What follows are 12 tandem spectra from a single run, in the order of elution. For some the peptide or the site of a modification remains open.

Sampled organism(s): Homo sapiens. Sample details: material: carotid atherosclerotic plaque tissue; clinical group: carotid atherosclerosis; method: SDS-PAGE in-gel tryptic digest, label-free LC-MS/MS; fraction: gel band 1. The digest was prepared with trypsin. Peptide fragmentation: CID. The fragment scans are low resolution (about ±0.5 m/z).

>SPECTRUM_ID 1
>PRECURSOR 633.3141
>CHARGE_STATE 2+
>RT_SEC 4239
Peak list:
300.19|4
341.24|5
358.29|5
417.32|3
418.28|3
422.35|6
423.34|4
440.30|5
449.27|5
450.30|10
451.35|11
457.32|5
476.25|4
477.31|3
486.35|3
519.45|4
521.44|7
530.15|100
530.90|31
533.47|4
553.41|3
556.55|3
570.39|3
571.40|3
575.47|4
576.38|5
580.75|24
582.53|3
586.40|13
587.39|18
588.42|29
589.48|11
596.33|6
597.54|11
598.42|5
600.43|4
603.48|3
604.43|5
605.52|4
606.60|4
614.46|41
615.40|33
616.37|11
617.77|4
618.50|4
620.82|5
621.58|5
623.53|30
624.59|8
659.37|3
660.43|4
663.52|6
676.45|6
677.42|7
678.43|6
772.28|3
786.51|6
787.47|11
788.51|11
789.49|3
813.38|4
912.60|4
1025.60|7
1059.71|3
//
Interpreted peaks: -
Ranked matches: no confident match

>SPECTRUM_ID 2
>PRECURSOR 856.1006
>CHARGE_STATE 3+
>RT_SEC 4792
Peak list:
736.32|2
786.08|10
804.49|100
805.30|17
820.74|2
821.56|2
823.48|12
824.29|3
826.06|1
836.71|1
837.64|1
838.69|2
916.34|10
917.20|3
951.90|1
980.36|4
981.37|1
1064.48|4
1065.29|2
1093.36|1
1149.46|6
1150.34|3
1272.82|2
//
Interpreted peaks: -
Ranked matches: no confident match

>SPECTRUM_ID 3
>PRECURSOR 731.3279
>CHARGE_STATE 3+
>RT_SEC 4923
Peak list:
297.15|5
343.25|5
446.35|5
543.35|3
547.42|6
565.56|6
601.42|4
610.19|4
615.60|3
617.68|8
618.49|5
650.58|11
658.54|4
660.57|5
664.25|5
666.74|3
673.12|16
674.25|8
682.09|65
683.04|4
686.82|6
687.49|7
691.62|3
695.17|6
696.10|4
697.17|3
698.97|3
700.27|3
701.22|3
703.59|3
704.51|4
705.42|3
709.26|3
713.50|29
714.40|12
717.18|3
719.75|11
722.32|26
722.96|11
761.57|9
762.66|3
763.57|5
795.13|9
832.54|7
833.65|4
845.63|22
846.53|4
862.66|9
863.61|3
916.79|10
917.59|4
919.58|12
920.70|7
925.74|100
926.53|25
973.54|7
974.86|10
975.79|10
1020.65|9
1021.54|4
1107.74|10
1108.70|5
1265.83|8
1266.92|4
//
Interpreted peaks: -
Ranked matches: not identified

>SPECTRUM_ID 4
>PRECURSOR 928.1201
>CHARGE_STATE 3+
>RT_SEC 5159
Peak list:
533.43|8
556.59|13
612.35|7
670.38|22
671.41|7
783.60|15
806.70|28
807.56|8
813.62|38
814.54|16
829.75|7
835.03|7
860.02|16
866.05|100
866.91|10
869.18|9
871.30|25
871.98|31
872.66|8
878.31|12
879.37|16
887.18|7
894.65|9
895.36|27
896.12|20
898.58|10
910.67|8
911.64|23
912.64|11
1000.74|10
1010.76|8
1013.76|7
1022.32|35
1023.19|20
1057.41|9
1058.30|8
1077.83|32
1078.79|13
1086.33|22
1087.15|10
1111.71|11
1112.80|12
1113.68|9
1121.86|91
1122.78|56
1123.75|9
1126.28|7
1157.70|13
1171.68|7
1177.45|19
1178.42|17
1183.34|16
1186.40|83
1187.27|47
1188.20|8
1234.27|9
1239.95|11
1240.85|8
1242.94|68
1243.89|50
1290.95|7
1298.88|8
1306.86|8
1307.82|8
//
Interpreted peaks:
- 533.43: y5
- 670.38: y6 +H
- 783.60: y7 +I
- 911.64: y8 +Q
- 1010.76: y9 +V
- 1111.71: y10 +T
- 556.59: y10++
- 806.70: y14++
- 871.30: y15++ +E
- 1022.32: y17++ +C[+71.0371]Q
- 1086.33: y18++ +Q
- 1121.86: y19++ +A
- 1186.40: y20++ +E
- 1242.94: y21++ +L
- 1306.86: y22++ +Q
- 895.36: y23+++ +A
- 612.35: b6
- 1171.68: b10
- 887.18: b15++
- 1000.74: b17++ +VQ
- 1057.41: b18++ +I
- 1183.34: b20++ +HD
- 1239.95: b21++ +I
- 671.41: y6 isotope
- 912.64: y8 isotope
Ranked matches:
1. VAQLEAQC[+71.0371]QEPC[+57.0215]KDTVQIHDITGK	likely, 70%

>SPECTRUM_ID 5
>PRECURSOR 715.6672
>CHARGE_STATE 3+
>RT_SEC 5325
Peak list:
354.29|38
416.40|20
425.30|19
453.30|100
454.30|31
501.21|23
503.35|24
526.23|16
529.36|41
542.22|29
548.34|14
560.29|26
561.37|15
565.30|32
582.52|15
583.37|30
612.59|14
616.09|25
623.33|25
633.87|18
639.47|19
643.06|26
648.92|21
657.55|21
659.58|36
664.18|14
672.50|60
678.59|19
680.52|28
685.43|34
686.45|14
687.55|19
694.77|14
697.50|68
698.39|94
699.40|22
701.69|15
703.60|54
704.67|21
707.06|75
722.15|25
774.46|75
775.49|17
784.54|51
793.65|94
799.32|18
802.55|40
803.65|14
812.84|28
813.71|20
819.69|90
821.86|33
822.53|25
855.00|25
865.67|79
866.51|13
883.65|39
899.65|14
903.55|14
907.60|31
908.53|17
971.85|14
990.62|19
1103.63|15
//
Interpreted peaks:
- 416.40: y4
- 503.35: y5 +S
- 703.60: y7 +SL
- 802.55: y8 +V
- 687.55: y13++
- 793.65: y15++ +PD
- 560.29: b5
- 672.50: b12++
- 722.15: b13++ +V
- 821.86: b15++ +SL
- 865.67: b16++ +S
- 542.22: b5-H2O
- 704.67: y7 isotope
- 803.65: y8 isotope
Ranked matches:
1. C[+71.0371]GNTIPDDDNQVVSLSPGSR	long shot, 35%

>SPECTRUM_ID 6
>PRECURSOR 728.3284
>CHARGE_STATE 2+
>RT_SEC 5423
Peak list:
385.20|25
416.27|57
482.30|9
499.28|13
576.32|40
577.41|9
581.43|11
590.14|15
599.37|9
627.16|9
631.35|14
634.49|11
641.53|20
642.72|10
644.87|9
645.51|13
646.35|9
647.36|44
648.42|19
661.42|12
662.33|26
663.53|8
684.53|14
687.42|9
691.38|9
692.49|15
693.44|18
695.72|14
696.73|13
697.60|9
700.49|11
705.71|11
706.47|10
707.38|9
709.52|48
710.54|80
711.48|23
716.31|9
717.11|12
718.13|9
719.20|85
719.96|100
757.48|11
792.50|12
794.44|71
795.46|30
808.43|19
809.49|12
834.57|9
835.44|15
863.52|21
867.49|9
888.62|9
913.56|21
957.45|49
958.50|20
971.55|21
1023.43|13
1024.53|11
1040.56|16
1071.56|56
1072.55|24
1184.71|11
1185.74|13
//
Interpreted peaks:
- 416.27: y4
- 576.32: y5 +C[+57.0215]
- 647.36: y6 +A
- 794.44: y7 +F
- 957.45: y8 +Y
- 1071.56: y9 +N
- 1184.71: y10 +L
- 641.53: y11++ +P
- 385.20: b3 +C[+71.0371]PL
- 499.28: b4 +N
- 662.33: b5 +Y
- 1040.56: b8 +FAC[+57.0215]
- 482.30: b4-NH3
- 1023.43: b8-NH3
- 719.20: precursor-H2O++
- 577.41: y5 isotope
- 648.42: y6 isotope
- 663.53: b5 isotope
- 795.46: y7 isotope
- 958.50: y8 isotope
- 1024.53: b8-NH3 isotope
- 1072.55: y9 isotope
Ranked matches:
1. C[+71.0371]PLNYFAC[+57.0215]PSGR	very likely, 90%
PTMs: propionamide on C1 and carbamidomethylation on C8 | Protein: Prolow-density lipoprotein receptor-related protein 1 (LRP1, Q07954) | Organism: Homo sapiens | Order taken from the database: P9-R12

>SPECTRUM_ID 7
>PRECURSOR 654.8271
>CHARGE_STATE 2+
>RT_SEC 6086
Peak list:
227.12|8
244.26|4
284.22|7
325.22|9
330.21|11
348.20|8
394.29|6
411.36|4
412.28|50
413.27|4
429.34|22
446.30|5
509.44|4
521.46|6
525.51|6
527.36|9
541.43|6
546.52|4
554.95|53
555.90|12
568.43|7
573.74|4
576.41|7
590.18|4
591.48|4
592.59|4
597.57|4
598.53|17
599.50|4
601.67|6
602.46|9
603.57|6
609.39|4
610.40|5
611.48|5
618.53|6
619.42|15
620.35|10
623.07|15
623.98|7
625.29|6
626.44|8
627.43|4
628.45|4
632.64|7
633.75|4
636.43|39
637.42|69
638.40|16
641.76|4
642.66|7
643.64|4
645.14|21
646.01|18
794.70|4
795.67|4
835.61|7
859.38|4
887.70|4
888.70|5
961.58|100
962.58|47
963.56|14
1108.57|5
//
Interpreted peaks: -
Ranked matches: none found

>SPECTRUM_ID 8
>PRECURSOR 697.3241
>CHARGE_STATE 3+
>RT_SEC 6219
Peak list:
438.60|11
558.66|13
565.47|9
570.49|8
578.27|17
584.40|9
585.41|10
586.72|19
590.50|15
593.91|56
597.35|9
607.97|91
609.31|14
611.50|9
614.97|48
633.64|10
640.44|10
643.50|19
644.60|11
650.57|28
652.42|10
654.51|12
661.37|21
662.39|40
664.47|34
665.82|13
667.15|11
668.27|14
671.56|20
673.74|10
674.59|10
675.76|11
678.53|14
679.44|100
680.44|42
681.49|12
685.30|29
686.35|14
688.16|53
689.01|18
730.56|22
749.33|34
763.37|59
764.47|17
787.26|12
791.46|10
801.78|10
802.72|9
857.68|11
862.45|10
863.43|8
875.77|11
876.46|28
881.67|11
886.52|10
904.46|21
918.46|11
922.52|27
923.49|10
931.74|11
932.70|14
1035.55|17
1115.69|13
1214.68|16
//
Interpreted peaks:
- 578.27: y4
- 763.37: y6 +GQ
- 876.46: y7 +I
- 593.91: y10++ +PNV
- 650.57: y11++ +L
- 730.56: y12++ +C[+57.0215]
- 791.46: b7
- 904.46: b8 +L
- 1214.68: b11 +PNV
- 607.97: b11++
- 664.47: b12++ +I
- 764.47: y6 isotope
Ranked matches:
1. ATGQC[+57.0215]LC[+57.0215]LPNVIGQNC[+71.0371]DR	long shot, 35%

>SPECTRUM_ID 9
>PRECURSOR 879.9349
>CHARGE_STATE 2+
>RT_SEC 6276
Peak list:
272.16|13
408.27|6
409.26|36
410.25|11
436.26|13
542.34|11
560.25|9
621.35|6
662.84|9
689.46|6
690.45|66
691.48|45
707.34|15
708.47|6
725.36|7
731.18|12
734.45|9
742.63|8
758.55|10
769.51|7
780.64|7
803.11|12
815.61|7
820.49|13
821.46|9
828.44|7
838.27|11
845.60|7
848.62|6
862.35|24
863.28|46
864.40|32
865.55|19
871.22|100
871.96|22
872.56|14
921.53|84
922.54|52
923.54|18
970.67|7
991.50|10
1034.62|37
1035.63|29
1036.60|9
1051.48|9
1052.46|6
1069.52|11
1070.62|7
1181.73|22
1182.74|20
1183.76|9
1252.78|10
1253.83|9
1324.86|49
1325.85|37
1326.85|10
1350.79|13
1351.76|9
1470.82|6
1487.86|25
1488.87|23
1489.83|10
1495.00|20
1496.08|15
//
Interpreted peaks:
- 272.16: y2 +PR
- 409.26: y3 +H
- 690.45: y6 +PAI
- 921.53: y8 +GC[+71.0371]
- 1034.62: y9 +L
- 1181.73: y10 +F
- 1252.78: y11 +A
- 815.61: y14++ +FTE
- 725.36: b6
- 1069.52: b9 +LGC[+71.0371]
- 1350.79: b12 +PAI
- 1487.86: b13 +H
- 560.25: b5-H2O
- 707.34: b6-H2O
- 820.49: b7-H2O
- 1051.48: b9-H2O
- 871.22: precursor-H2O++
- 410.25: y3 isotope
- 708.47: b6-H2O isotope
- 922.54: y8 isotope
- 1035.63: y9 isotope
- 1052.46: b9-H2O isotope
- 1070.62: b9 isotope
- 1182.74: y10 isotope
- 1253.83: y11 isotope
- 1351.76: b12 isotope
- 1488.87: b13 isotope
Ranked matches:
1. EFTEAFLGC[+71.0371]PAIHPR	very likely, 90%
PTMs: propionamide on C9 | Protein: N-acetylmuramoyl-L-alanine amidase (PGLYRP2, Q96PD5) | Organism: Homo sapiens | Order taken from the database: F2-E4, G8-C9, P10-I12, P14-R15

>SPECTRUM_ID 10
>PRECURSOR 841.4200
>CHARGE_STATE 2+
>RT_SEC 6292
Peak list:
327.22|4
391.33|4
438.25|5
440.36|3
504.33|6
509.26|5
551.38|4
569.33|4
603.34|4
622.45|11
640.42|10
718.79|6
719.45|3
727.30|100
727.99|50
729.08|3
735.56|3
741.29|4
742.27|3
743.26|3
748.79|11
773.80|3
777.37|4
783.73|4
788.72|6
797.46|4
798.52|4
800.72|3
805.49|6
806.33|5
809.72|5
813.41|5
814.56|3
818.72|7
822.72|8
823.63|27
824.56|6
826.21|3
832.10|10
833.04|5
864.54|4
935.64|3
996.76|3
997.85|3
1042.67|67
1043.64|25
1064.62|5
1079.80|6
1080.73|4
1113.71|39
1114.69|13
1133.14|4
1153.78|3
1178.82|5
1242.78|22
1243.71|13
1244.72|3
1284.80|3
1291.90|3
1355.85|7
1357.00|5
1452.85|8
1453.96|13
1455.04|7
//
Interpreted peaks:
- 391.33: y3 +SER
- 504.33: y4 +I
- 603.34: y5 +V
- 1042.67: y9
- 1113.71: y10 +A
- 1242.78: y11 +E
- 1355.85: y12 +L
- 327.22: b4
- 440.36: b5 +L
- 569.33: b6 +E
- 640.42: b7 +A
- 1178.82: b12
- 1291.90: b13 +I
- 1452.85: y13-H2O
- 1453.96: y13-NH3
- 727.30: y13-H2O++
- 551.38: b6-H2O
- 719.45: b8-H2O
- 1043.64: y9 isotope
- 1114.69: y10 isotope
- 1243.71: y11 isotope
- 1357.00: y12 isotope
- 1455.04: y13-NH3 isotope
Ranked matches:
1. GPGDLEAPS[+27.9949]NLVISER	likely, 80%

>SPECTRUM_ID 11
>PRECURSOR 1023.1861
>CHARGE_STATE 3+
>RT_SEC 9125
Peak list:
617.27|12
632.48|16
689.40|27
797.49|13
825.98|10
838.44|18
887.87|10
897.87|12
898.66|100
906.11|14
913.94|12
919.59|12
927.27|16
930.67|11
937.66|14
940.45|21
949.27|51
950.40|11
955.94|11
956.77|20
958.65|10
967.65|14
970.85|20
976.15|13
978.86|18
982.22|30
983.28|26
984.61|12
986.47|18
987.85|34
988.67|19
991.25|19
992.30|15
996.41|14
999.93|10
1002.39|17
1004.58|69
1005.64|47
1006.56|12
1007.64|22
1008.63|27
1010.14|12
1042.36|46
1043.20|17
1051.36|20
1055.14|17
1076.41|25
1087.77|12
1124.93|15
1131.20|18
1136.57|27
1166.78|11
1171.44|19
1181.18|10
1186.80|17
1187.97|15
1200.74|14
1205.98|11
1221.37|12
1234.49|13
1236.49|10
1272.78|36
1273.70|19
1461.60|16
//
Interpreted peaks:
- 632.48: y5
- 689.40: y6 +G
- 1087.77: y10
- 1186.80: y11 +V
- 898.66: y17++
- 949.27: y18++ +T
- 1236.49: y24++
- 797.49: b8
- 1272.78: b13
- 991.25: b20++
- 1076.41: b22++ +VA
- 1004.58: y19-H2O++
- 982.22: b20-H2O++
- 1042.36: y20++ or b11
- 1171.44: b12 or y23++
- 1187.97: y11 isotope
- 1273.70: b13 isotope
Ranked matches:
1. [+27.9949]-TPVLSAEASTGETPNLGEVVVAEVGWDALK	long shot, 35%

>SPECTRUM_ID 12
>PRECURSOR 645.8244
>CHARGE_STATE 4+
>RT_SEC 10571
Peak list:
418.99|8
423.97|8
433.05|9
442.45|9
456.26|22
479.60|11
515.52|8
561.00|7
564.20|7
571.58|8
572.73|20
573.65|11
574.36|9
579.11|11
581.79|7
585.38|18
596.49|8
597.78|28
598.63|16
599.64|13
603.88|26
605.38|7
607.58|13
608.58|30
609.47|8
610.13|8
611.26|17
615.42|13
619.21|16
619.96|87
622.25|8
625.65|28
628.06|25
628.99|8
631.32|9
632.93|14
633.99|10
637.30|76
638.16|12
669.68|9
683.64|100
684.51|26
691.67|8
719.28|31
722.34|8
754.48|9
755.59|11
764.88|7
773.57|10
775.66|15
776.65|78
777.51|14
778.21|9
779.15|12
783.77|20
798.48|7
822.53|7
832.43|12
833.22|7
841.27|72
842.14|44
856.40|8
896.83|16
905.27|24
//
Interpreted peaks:
- 683.64: y12++
- 719.28: y13++ +A
- 776.65: y14++ +D
- 841.27: y15++ +E
- 905.27: y16++ +Q
- 608.58: b11++
- 822.53: b15-H2O++
Ranked matches:
1. QKPDGVFQEDAPVIHQEM[+15.9949]IGGLR	toss-up, 55%
2. QKPDGVFQEDAP[+15.9949]VIHQEMIGGLR	long shot, 5%
The doubt is over which residue is modified.